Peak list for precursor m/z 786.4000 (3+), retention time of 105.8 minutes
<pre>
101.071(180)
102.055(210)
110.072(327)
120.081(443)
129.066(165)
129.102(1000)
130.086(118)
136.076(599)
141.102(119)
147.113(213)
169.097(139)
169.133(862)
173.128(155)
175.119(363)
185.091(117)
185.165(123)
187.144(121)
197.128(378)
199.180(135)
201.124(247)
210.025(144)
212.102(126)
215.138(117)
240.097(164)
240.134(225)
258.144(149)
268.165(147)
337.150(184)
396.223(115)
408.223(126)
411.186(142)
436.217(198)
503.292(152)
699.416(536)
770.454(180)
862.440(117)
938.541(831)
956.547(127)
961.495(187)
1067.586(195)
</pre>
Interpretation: [-17.0265]-QQPVAQSYGGYKEPAAPVSIQR
Assignment confidence: 90%
Modifications: cyclisation to pyroglutamate on the N-terminus; Monoisotopic mass: 2356.1812 Da; Mass error: -1.3 ppm; Source protein: LIM and SH3 domain protein 1 (LASP1, Q14847); Position in protein: 176-197; Observed mass: 2356.178 Da; Order not fixed by the main ion series: Q1-Q2, A5-K12, P14-A15, P17-V18, S19-Q21
What each peak is: 101.07 is immonium Q, 102.06 is immonium E, 136.08 is immonium Y, 175.12 is y(1), 212.10 is a(2), 240.10 is b(2), 240.13 is internal-PAA, 268.17 is internal-PVA, 337.15 is b(3), 396.22 is internal-QPVA, 408.22 is a(4), 436.22 is b(4), 503.29 is y(4), 699.42 is y(6), 770.45 is y(7), 938.54 is y(9), 961.50 is y(18)++, 1067.59 is y(10)

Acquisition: Sample origin: Homo sapiens. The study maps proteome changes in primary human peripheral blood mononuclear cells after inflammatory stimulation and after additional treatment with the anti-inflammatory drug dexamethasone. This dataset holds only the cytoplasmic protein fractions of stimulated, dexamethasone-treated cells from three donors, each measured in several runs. Conditions of this sample: material: peripheral blood mononuclear cells; treatment: inflammatory stimulation plus dexamethasone; extract: cytoplasmic proteins. Dissociation method: HCD.